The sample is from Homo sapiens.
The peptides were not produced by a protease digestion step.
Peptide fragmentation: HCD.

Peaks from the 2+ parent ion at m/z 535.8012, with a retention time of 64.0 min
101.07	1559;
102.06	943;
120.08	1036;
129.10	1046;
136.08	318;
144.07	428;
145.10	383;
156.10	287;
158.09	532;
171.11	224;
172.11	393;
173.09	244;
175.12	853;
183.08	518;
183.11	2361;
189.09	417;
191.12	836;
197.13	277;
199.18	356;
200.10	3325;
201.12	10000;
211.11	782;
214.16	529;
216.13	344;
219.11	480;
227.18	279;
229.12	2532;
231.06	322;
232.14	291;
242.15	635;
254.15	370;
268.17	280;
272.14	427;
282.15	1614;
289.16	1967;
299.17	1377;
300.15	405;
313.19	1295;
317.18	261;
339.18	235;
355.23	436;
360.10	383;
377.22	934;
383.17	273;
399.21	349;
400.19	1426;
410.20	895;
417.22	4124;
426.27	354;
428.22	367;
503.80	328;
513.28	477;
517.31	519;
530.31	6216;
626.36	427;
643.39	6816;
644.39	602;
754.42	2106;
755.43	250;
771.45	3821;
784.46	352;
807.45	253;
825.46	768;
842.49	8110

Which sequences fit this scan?
1) EVAQLIQGGR | very high

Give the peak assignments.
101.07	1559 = immonium Q;
102.06	943 = a1;
120.08	1036 = n/a;
129.10	1046 = n/a;
136.08	318 = n/a;
144.07	428 = n/a;
145.10	383 = n/a;
156.10	287 = n/a;
158.09	532 = y1-NH3;
171.11	224 = int VA;
172.11	393 = int AQ-CO;
173.09	244 = n/a;
175.12	853 = y1;
183.08	518 = n/a;
183.11	2361 = n/a;
189.09	417 = n/a;
191.12	836 = n/a;
197.13	277 = n/a;
199.18	356 = int LI-CO;
200.10	3325 = int AQ;
201.12	10000 = a2;
211.11	782 = b2-H2O;
214.16	529 = int QL-CO;
216.13	344 = n/a;
219.11	480 = n/a;
227.18	279 = int LI;
229.12	2532 = b2;
231.06	322 = n/a;
232.14	291 = y2;
242.15	635 = int QL;
254.15	370 = n/a;
268.17	280 = n/a;
272.14	427 = y3-NH3;
282.15	1614 = b3-H2O;
289.16	1967 = y3;
299.17	1377 = int VAQ;
300.15	405 = b3;
313.19	1295 = int AQL;
317.18	261 = n/a;
339.18	235 = n/a;
355.23	436 = int QLI;
360.10	383 = n/a;
377.22	934 = n/a;
383.17	273 = n/a;
399.21	349 = y4-H2O;
400.19	1426 = y4-NH3;
410.20	895 = b4-H2O;
417.22	4124 = y4;
426.27	354 = int AQLI;
428.22	367 = b4;
503.80	328 = n/a;
513.28	477 = y5-NH3;
517.31	519 = n/a;
530.31	6216 = y5;
626.36	427 = y6-NH3;
643.39	6816 = y6;
644.39	602 = n/a;
754.42	2106 = y7-NH3;
755.43	250 = n/a;
771.45	3821 = y7;
784.46	352 = n/a;
807.45	253 = n/a;
825.46	768 = y8-NH3;
842.49	8110 = y8

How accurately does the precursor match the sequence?
m/z calculated: 535.8013. Resulting error: -0.1 ppm.

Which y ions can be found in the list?
y1, y2, y3, y4, y5, y6, y7 and y8.

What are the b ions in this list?
b2, b3 and b4.

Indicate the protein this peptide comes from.
Mitochondrial pyruvate carrier 1 (MPC1, Q9Y5U8), residues 88 to 97.